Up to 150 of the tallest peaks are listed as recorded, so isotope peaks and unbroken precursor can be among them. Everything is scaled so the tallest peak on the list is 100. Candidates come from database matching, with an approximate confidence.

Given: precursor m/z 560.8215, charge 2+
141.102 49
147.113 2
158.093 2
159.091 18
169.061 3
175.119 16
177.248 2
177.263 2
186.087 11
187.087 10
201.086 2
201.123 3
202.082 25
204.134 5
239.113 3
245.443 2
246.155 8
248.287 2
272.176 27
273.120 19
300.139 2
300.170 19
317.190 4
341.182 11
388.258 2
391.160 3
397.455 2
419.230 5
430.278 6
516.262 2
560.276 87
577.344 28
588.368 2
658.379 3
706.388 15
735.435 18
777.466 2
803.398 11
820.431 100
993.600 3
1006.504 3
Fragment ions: 147.11 (y1) | 204.13 (y2) | 388.26 (y4) | 588.37 (y6) | 735.44 (y7) | 202.08 (b2) | 273.12 (b3)
Rank 1: SNAIFSLAIGK
ID confidence: firm
PTMs: none; Chemical formula: C51H85N13O15; Precursor mass error: -0.3 ppm; Cleavages seen: 7 of 10; Protein: Acyl-CoA dehydrogenase family member 9, mitochondrial (acdh-13, H2KYN3); Organism: Caenorhabditis elegans; Order not fixed by the main ion series: S1-N2, S6-L7, A8-I9

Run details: Sample from Caenorhabditis elegans. Recorded for this sample: material: whole worm lysate, RNA bait pulldown; time: gravid adult; medium: NGM plates with E. coli HB101. The digest was prepared with trypsin. Measurements were performed with Q Exactive as the instrument. Fragments with a clear isotope pattern were recalculated as singly charged ions.